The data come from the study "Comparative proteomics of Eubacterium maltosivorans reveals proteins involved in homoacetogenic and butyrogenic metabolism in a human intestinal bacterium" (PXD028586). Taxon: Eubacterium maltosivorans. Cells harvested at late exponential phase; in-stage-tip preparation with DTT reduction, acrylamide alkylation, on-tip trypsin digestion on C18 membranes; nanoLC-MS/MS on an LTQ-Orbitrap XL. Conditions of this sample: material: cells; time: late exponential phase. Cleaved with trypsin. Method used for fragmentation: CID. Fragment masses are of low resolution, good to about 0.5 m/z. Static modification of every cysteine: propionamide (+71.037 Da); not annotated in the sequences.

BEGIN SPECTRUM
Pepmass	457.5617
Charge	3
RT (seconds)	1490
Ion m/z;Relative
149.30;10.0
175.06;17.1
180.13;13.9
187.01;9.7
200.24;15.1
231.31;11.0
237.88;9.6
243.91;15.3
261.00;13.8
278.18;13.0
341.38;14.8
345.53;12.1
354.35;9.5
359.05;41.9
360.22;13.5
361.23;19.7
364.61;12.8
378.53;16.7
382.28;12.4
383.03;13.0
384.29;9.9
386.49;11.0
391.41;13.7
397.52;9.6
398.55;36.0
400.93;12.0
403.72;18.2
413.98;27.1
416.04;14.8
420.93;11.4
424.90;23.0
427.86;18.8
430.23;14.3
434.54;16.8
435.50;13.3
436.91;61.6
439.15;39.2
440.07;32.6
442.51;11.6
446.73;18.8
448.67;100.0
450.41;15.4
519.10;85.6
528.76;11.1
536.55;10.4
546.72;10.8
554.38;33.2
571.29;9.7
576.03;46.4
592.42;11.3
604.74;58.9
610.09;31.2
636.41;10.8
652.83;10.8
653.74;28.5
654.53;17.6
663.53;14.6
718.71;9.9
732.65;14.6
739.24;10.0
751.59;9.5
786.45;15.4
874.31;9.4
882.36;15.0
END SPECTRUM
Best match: YGNPSSIYKEGR - almost certain, 98%
Modifications: none | Backbone bonds with an ion: 5 of 11 | From protein: Cysteine desulfurase IscS (nifS, A0A4V1GLZ0) | Location: 30-41 | Measured neutral mass: 1369.663 Da
Annotation: 175.06 is y_1, 361.23 is y_3, 576.03 is y_10²⁺, 604.74 is y_11²⁺, 882.36 is b_8, 519.10 is b_5 or y_9²⁺